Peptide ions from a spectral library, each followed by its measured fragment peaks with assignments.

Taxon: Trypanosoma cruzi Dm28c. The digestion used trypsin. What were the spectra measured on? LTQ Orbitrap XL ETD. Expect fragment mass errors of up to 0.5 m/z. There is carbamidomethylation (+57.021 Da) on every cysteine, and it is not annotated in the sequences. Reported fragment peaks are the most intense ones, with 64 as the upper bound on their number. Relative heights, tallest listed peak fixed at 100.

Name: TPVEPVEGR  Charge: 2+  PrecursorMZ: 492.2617
251.21	12	?
270.15	15	a3 or y5-H2O 2+
279.19	25	?
280.13	14	?
290.08	48	?
298.12	13	b3
310.09	12	?
321.14	13	?
326.14	15	?
336.11	13	?
337.17	13	?
338.12	79	?
339.16	41	?
340.25	18	?
341.17	15	?
354.22	14	?
358.17	18	?
359.20	19	?
370.26	13	?
371.20	13	?
372.08	23	?
373.12	15	?
387.08	14	?
388.16	18	?
389.24	12	?
397.95	17	?
399.33	12	?
403.14	13	?
405.12	22	?
406.19	31	?
407.44	13	?
409.14	13	?
415.01	34	?
415.98	43	?
416.89	23	?
417.90	13	?
423.92	14	?
427.24	28	b4
428.32	32	?
430.29	18	?
432.60	12	?
433.26	13	?
434.25	15	?
435.26	16	?
441.17	14	?
441.94	42	y8 2+
445.35	13	?
446.22	29	?
447.20	46	?
448.31	26	?
456.27	24	?
458.15	14	?
459.36	18	?
460.32	20	y4
461.40	14	?
463.25	23	?
464.28	44	?
465.26	25	?
466.26	17	?
557.33	100	y5
558.33	22	y5 M+1
686.35	35	y6
687.44	13	y6 M+1
785.48	28	y7
ID confidence: 99%